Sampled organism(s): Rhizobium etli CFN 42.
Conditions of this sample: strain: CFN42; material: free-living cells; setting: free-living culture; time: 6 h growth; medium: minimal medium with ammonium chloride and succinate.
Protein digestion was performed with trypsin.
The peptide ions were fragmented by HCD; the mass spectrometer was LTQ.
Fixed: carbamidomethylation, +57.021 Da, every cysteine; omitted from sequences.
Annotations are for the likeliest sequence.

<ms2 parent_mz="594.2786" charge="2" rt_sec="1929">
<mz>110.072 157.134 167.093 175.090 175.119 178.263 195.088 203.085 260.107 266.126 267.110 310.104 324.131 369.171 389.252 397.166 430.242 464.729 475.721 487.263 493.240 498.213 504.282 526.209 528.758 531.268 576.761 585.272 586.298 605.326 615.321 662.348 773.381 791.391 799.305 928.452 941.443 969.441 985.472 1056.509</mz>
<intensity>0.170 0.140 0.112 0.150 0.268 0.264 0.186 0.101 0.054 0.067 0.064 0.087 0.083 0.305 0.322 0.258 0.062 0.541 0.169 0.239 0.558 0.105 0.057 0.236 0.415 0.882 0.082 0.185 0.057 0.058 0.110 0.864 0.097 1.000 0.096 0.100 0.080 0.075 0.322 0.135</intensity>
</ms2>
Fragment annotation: y1 +R 175.12, y3 +TL 389.25, y4 +D 504.28, y5 +T 605.33, y6 +G 662.35, y7 +E 791.39, y8 +H 928.45, y8++ 464.73, y9 +G 985.47, y9++ 493.24, y10 +A 1056.51, y10++ 528.76, b2 +MA 203.09, b3 +G 260.11, b4 +H 397.17, b5 +E 526.21, b8 +GTD 799.31, y7-H2O 773.38, b10-H2O++ 498.21, a2 175.09, a4 369.17, precursor-H2O++ 585.27, internal GH-CO 167.09, internal GH 195.09, internal AGH 266.13, internal HE 267.11, internal GHE 324.13, H immonium 110.07
Best hit: MAGHEGTDTLR
Match probability: 99%
Also possible: n/a
Modified residues: none; Chemical formula: C47H78N16O18S; Calculated monoisotopic mass: 1186.5401 Da; Precursor mass error: +2.2 ppm; Intensity explained: 75%; Backbone bonds with an ion: 9 of 10; Protein: Acetyl-coenzyme A synthetase (acsA, Q2K2T1); Location: 566-576; Precursor neutral mass: 1186.543 Da; Cleavage: one end was not made by the enzyme; Order not shown by the fragments: T9-L10